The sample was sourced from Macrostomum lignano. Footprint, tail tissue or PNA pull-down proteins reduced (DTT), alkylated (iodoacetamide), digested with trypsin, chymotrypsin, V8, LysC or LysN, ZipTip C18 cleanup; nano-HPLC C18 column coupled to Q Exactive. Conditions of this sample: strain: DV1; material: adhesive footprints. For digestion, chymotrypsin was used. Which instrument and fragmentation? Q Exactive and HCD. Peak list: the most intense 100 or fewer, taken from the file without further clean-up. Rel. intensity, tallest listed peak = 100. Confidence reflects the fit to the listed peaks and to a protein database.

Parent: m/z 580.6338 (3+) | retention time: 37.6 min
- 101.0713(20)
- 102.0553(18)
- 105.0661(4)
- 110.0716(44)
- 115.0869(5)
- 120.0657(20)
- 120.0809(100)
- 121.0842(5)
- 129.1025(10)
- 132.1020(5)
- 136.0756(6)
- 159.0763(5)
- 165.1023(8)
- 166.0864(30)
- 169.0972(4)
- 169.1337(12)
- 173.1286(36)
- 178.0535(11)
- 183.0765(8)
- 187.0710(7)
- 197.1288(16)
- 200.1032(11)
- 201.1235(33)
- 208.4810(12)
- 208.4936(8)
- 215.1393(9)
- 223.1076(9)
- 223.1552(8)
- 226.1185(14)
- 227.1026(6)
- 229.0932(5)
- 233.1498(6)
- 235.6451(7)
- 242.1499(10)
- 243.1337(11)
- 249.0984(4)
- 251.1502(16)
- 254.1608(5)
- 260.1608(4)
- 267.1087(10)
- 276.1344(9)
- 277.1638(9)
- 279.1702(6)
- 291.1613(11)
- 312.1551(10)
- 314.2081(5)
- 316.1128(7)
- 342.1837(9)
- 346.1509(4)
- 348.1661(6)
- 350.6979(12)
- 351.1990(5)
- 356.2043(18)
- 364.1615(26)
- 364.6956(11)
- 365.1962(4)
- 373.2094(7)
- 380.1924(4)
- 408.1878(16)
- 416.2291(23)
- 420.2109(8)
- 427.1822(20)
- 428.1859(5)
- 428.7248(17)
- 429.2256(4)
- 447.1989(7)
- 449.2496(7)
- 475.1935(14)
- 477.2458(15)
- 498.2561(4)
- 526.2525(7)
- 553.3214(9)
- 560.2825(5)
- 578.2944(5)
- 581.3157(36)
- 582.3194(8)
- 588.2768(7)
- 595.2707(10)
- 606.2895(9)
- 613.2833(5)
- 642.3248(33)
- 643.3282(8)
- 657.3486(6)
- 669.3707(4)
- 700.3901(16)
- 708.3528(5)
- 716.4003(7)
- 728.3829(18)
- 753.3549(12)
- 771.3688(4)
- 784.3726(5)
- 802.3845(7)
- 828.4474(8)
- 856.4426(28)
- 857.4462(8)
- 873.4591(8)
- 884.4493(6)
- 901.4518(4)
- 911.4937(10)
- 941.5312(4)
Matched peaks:
y1 166.0864
y2 279.1702
y3 416.2291
y5 642.3248
y6 771.3688
y7 884.4493
b2 200.1032
b3 356.2043
b5 2+ 291.1613
b6 728.3829
b6 2+ 364.6956
b7 856.4426
b7 2+ 428.7248
y6-H2O 753.3549
b2-NH3 183.0765
b7-NH3 2+ 420.2109
a6 700.3901
a7 828.4474
int PEH-H2O 346.1509
int PEH 364.1615
int EHL 380.1924
int PEHL 477.2458
immonium Q 101.0713
immonium E 102.0553
immonium H 110.0716
immonium F 120.0809
immonium F 13C 121.0842
b6 2+ 13C 365.1962
b7 2+ 13C 429.2256
y5 13C 643.3282
b7 13C 857.4462
Proposed peptide: AQRPQFQIEPEHLF
Chance of being right: 0.99
Modified residues: none; Mass error: +0.3 ppm; Matched intensity: 45%; Source protein: Ig-like domain-containing protein (A0A1I8I158); Neutral mass: 1738.880 Da; Peptide ends: one end was not made by the enzyme